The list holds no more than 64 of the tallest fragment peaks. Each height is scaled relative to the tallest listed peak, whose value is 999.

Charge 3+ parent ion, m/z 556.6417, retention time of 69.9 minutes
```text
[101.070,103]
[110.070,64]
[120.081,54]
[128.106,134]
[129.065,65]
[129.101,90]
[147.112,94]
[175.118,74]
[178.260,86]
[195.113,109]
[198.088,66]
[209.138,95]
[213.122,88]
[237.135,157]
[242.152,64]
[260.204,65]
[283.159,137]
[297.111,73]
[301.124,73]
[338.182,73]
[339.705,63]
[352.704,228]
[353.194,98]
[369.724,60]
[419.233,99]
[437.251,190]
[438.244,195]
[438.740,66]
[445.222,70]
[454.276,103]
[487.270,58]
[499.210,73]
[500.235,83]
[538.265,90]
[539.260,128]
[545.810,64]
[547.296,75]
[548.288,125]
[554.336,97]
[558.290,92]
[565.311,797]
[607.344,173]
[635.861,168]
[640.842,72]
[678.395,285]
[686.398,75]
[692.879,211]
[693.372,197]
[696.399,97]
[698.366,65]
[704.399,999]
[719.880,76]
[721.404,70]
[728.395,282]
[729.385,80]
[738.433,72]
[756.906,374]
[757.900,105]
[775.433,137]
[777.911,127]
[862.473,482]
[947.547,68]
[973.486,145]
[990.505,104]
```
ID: HVTVQIQSAPPSYIK (confidence 99%)
Modifications: none
Theoretical neutral mass: 1666.9043 Da
Bond coverage: 10 of 14
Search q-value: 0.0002
Observed mass: 1666.903 Da
Residues whose order the peaks leave open: H1-V2, P11-I14
Peak assignments:
```text
[101.070,103] = Imm-Q
[110.070,64] = Imm-H
[120.081,54] = ?
[128.106,134] = ?
[129.065,65] = ?
[129.101,90] = y1-H2O
[147.112,94] = y1
[175.118,74] = ?
[178.260,86] = ?
[195.113,109] = int PP
[198.088,66] = ?
[209.138,95] = a2
[213.122,88] = ?
[237.135,157] = b2
[242.152,64] = int QI
[260.204,65] = ?
[283.159,137] = b5^2
[297.111,73] = ?
[301.124,73] = ?
[338.182,73] = b3
[339.705,63] = b6^2
[352.704,228] = y6^2
[353.194,98] = ?
[369.724,60] = ?
[419.233,99] = ?
[437.251,190] = b4
[438.244,195] = b8-H2O^2
[438.740,66] = ?
[445.222,70] = ?
[454.276,103] = ?
[487.270,58] = ?
[499.210,73] = ?
[500.235,83] = ?
[538.265,90] = ?
[539.260,128] = ?
[545.810,64] = ?
[547.296,75] = b5-H2O
[548.288,125] = b5-NH3
[554.336,97] = ?
[558.290,92] = int PPSYI
[565.311,797] = b5
[607.344,173] = y5
[635.861,168] = ?
[640.842,72] = ?
[678.395,285] = b6
[686.398,75] = ?
[692.879,211] = ?
[693.372,197] = ?
[696.399,97] = ?
[698.366,65] = ?
[704.399,999] = y6
[719.880,76] = ?
[721.404,70] = ?
[728.395,282] = ?
[729.385,80] = ?
[738.433,72] = ?
[756.906,374] = ?
[757.900,105] = ?
[775.433,137] = y7
[777.911,127] = ?
[862.473,482] = y8
[947.547,68] = ?
[973.486,145] = ?
[990.505,104] = ?
```

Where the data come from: Sample conditions: organism: Saccharomyces cerevisiae. The proteins were cleaved with trypsin. Spectra were acquired by HCD fragmentation.